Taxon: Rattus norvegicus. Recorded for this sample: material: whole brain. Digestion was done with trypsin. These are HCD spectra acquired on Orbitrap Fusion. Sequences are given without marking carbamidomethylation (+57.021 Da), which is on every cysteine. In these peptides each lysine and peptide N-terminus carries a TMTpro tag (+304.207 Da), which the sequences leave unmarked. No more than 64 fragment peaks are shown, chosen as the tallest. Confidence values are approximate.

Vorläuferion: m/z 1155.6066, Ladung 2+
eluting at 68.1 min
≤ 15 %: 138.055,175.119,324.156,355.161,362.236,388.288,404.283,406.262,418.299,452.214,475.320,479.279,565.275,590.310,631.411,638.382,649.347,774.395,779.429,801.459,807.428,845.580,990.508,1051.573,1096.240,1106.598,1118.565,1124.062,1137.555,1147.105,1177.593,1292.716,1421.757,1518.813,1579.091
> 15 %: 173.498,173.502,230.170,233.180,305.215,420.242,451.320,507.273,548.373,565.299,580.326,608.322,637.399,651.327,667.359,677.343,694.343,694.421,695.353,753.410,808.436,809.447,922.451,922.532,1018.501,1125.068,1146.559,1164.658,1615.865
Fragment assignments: 451.320 (y1) | 637.399 (y2) | 694.421 (y3) | 809.447 (y4) | 922.532 (y5) | 1051.573 (y6) | 1164.658 (y7) | 1292.716 (y8) | 1421.757 (y9) | 1518.813 (y10) | 1615.865 (y11) | 808.436 (y11²⁺) | 420.242 (b1) | 507.273 (b2) | 608.322 (b3) | 695.353 (b4) | 1018.501 (b7) | 1146.559 (b8) | 590.310 (b3-H2O) | 677.343 (b4-H2O) | 774.395 (b5-H2O) | 479.279 (a2) | 580.326 (a3) | 667.359 (a4) | 990.508 (a7) | 1118.565 (a8) | 1147.105 (precursor-NH3²⁺) | 324.156 (internal PPE) | 355.161 (internal PEQ) | 452.214 (internal PPEQ) | 565.299 (internal PPEQL) | 694.343 (internal PPEQLE) | 305.215 (whole tag)
Shortlist: {"DSTSPPEQLELDGWK": "99%"}
Chemical formula: C90[13C]14H162N20[15N]4O34
Monoisotopic mass: 2309.2036 Da
Error: -2.2 ppm
Share of listed intensity explained: 69%
Bonds covered: 14 of 14
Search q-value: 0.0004
Organism: Rattus norvegicus
Measured neutral mass: 2309.199 Da